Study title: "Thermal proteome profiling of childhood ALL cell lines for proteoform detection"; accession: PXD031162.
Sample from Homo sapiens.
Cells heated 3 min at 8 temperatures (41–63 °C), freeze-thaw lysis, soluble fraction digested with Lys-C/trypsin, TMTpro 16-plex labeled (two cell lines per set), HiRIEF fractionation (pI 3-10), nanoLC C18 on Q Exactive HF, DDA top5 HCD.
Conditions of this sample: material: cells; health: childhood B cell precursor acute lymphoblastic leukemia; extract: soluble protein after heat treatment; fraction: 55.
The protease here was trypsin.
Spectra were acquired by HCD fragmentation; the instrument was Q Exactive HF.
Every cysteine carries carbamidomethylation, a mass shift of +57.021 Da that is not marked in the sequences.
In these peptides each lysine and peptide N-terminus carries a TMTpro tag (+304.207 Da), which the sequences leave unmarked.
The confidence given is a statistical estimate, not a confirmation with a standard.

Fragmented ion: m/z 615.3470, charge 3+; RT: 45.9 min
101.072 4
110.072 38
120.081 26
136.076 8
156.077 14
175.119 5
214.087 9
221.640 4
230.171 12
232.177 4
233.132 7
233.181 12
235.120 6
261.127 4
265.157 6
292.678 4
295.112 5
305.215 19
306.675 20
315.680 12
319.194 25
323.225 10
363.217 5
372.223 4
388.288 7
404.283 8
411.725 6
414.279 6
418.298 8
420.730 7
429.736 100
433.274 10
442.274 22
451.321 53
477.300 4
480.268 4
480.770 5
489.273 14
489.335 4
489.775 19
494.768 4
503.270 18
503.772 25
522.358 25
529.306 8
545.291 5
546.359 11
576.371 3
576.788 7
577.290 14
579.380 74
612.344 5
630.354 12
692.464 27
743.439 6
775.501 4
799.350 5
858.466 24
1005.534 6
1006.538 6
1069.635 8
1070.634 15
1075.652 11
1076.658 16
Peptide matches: {"HSTLDFM[Oxidation]LGAK": 0.99}
Modifications: oxidation on M7
Chemical formula: C70[13C]14H136N16[15N]4O23S
Calculated monoisotopic mass: 1843.0159 Da
Mass error: +1.8 ppm
Intensity explained: 64%
Bond coverage: 10 of 10
From protein: Spermine synthase (SMS, P52788)
Location: 6-16
Species: Homo sapiens
Observed mass: 1843.019 Da
Order not shown by the fragments: none
Annotated peaks: {"imm H": 110.072, "imm F": 120.081, "b1++": 221.640, "M[Oxidation]L-CO internal": 233.132, "M[Oxidation]L internal": 261.127, "b2++": 265.157, "FM[Oxidation] internal": 295.112, "whole tag": 305.215, "b3-H2O++": 306.675, "b3++": 315.680, "b4-H2O++": 363.217, "b4++": 372.223, "a1": 414.279, "b5-H2O++": 420.730, "b5++": 429.736, "b1": 442.274, "y1": 451.321, "b6++": 503.270, "y2": 522.358, "b2": 529.306, "b7++": 576.788, "y3": 579.380, "b3-H2O": 612.344, "b3": 630.354, "y4": 692.464, "b4": 743.439, "y5-CH4SO": 775.501, "b5": 858.466, "b6": 1005.534, "b6 isotope": 1006.538}